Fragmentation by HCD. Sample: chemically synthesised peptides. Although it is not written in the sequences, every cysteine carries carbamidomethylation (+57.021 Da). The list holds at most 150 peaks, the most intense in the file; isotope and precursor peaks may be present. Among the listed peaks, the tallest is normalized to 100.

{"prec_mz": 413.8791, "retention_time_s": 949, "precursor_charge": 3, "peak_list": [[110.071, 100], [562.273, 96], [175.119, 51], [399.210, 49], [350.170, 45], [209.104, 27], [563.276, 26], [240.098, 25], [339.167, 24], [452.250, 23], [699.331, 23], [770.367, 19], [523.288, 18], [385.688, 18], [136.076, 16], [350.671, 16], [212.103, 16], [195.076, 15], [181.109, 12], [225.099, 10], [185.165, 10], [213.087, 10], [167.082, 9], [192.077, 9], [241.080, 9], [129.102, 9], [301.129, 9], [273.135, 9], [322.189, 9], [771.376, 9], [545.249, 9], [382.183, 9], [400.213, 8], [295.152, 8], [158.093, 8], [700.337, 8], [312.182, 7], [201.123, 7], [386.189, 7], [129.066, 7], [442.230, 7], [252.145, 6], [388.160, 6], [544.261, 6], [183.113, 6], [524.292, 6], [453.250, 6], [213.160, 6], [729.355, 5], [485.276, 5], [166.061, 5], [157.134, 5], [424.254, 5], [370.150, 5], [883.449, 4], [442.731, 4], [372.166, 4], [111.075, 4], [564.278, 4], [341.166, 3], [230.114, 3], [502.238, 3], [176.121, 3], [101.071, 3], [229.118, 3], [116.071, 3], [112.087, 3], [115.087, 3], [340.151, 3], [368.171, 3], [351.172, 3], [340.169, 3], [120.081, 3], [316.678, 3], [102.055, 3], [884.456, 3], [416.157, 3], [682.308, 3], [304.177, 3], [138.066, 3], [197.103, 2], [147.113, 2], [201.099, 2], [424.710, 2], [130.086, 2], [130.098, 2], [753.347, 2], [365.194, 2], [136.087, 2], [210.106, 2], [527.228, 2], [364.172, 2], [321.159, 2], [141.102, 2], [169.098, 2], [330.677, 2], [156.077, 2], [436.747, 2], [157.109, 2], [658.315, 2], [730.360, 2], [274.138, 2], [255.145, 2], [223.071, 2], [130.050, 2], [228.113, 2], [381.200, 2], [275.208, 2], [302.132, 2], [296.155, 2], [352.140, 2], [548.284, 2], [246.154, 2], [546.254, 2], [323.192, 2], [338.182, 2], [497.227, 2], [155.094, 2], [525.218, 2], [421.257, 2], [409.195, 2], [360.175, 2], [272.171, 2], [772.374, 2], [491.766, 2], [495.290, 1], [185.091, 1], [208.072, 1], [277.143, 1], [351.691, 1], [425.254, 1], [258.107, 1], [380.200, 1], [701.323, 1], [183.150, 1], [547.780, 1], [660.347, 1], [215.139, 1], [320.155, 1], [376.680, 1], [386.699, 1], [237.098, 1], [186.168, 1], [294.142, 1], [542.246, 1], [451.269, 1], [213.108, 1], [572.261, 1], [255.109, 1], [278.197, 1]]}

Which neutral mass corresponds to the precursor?
Neutral mass = 3 × (m/z − 1.00728) = 1238.615 Da.

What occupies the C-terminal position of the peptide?
Arginine, written R.

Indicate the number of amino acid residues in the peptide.
Length: 10 residues.

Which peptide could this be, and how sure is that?
QEVLAHYSHR (0.99)

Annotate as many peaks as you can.
y1 = 175.119, y2 = 312.182, y3 = 399.210, y4 = 562.273, y5 = 699.331, y5^2 = 350.170, y6 = 770.367, y6^2 = 385.688, y7 = 883.449, y7^2 = 442.230, y8^2 = 491.766, b2 = 258.107, y1-H2O = 157.109, y1-NH3 = 158.093, y2-NH3 = 295.152, y3-H2O = 381.200, y3-NH3 = 382.183, y4-H2O = 544.261, y4-NH3 = 545.249, y5-NH3 = 682.308, y5-H2O^2 = 341.166, y6-NH3 = 753.347, y6-H2O^2 = 376.680, b2-H2O = 240.098, b2-NH3 = 241.080, b3-H2O = 339.167, b3-NH3 = 340.151, b4-H2O = 452.250, b5-H2O = 523.288, b6-H2O = 660.347, b6-H2O^2 = 330.677, a1 = 101.071, a2 = 230.114, int. AH-CO = 181.109, int. VL-CO = 185.165, int. SH-CO = 197.103, int. EV-CO = 201.123, int. AH = 209.104, int. VL = 213.160, int. SH = 225.099, int. EV = 229.118, int. HY-CO = 273.135, int. HY = 301.129, int. LAH = 322.189, int. HYS-H2O = 370.150, int. AHY = 372.166, int. HYS = 388.160, int. VLAH = 421.257, int. HYSH = 525.218, imm E = 102.055, imm H = 110.071, imm R-NH3 = 112.087, imm Y = 136.076, imm H isotope = 111.075, y1 isotope = 176.121, int. VL-CO isotope = 186.168, int. AH isotope = 210.106, int. HY-CO isotope = 274.138, y2-NH3 isotope = 296.155, int. HY isotope = 302.132, int. LAH isotope = 323.192, b3-H2O isotope = 340.169, y5^2 isotope = 350.671, y5^2 2nd isotope = 351.172, y6^2 isotope = 386.189, y3 isotope = 400.213, y7^2 isotope = 442.731, b4-H2O isotope = 453.250, b5-H2O isotope = 524.292, y4-NH3 isotope = 546.254, y4 isotope = 563.276, y4 2nd isotope = 564.278, y5 isotope = 700.337, y6 isotope = 771.376, y6 2nd isotope = 772.374, y7 isotope = 884.456

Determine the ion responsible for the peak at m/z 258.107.
Peak at m/z 258.107, assigned b2: the first 2 residues (QE), charge 1+.

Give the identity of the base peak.
The signal at m/z 110.071 is annotated imm H: the immonium ion of histidine.

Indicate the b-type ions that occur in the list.
b2.

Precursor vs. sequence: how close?
We calculate m/z 413.8791, so the error is -0.1 ppm.